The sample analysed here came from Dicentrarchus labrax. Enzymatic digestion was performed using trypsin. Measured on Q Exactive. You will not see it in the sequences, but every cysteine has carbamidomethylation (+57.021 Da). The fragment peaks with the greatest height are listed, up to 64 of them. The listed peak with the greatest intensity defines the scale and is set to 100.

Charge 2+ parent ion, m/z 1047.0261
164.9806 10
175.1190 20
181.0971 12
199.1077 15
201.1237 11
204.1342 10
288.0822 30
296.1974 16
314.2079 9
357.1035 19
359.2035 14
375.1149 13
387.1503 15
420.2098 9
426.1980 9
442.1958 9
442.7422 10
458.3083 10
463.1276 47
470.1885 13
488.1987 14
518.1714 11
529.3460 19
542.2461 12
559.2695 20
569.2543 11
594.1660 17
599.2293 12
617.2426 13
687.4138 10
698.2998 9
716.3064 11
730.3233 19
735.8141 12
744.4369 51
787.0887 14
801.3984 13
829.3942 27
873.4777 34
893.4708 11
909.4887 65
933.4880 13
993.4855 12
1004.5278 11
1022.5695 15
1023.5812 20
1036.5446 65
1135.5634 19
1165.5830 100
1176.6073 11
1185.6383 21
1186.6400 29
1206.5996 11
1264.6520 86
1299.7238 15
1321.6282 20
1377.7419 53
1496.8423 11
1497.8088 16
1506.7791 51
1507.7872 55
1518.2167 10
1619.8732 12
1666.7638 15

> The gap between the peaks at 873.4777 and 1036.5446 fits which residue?
Between the peaks lies a gap of 163.0669, matching tyrosine (Y), for which the residue mass is 163.0633.

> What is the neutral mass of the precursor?
Take the m/z, subtract 1.00728, multiply what remains by 2, and you get 2092.038 Da.

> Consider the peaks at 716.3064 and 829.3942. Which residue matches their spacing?
The observed gap, 113.0878, agrees with the residue mass of leucine or isoleucine (L/I), 113.0841.

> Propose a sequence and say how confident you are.
  VN(deam)GDSIELVEYEGSAAGLIR: high, 95%

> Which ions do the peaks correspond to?
- 175.12: y_1 +R
- 458.31: y_4 +GLI
- 529.35: y_5 +A
- 687.41: y_7 +SA
- 744.44: y_8 +G
- 873.48: y_9 +E
- 1036.54: y_10 +Y
- 1165.58: y_11 +E
- 1264.65: y_12 +V
- 1377.74: y_13 +L
- 1506.78: y_14 +E
- 1619.87: y_15 +I
- 387.15: b_4
- 716.31: b_7 +SIE
- 829.39: b_8 +L
- 569.25: b_6-H2O
- 698.30: b_7-H2O
- 801.40: a_8
- 201.12: internal SI
- 288.08: internal N(deam)GD
- 375.11: internal N(deam)GDS
- 1507.79: y_14 M+1